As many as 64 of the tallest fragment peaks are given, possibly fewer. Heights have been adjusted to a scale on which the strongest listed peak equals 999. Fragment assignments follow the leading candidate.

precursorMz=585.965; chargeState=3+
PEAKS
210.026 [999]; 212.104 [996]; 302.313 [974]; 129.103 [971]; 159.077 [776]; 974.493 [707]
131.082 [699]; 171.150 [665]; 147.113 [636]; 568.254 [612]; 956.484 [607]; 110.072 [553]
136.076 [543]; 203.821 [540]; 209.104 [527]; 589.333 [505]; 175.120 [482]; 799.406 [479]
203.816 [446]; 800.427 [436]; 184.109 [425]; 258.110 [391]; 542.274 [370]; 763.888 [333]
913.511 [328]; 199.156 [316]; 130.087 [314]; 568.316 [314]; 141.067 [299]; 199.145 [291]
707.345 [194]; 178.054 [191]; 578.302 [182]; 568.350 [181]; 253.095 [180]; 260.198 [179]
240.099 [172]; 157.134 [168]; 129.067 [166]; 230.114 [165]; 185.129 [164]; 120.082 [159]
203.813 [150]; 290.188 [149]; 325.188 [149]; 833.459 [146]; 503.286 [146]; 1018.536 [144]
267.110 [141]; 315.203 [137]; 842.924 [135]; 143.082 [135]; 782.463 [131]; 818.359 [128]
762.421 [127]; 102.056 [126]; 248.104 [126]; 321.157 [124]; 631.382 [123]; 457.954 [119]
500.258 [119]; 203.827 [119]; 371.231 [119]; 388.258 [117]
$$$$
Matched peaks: 147.113 = y1 +K, 260.198 = y2 +L, 388.258 = y3 +Q, 503.286 = y4 +D, 631.382 = y5 +K, 762.421 = y6 +M, 833.459 = y7 +A, 1018.536 = y9 +NA, 578.302 = y10++ +H, 707.345 = y12++ +EE, 763.888 = y13++ +L, 799.406 = y14++ +A, 842.924 = y15++ +S, 159.077 = b2 +AS, 230.114 = b3 +A, 129.103 = y1-H2O, 130.087 = y1-NH3, 371.231 = y3-NH3, 141.067 = b2-H2O, 212.104 = b3-H2O, 325.188 = b4-H2O, 131.082 = a2, 102.056 = imm. E, 110.072 = imm. H
Best candidate: ASALEEHNAAMKDQLK 99%
Calculated monoisotopic mass: 1754.8621 Da
Explained intensity: 38%
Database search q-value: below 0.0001
From protein: TSC complex subunit 1 (TSC1, A0AAA9SWW0)
Position in protein: 723-738
Measured neutral mass: 1754.873 Da
Order taken from the database: N8-A9

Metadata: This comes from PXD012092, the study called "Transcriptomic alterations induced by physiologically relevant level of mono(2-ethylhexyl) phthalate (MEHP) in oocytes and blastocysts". The sample is from Bos taurus. Recorded for this sample: material: in vitro matured oocytes (pool of 200). For digestion, trypsin was used. What were the spectra measured on? Q Exactive.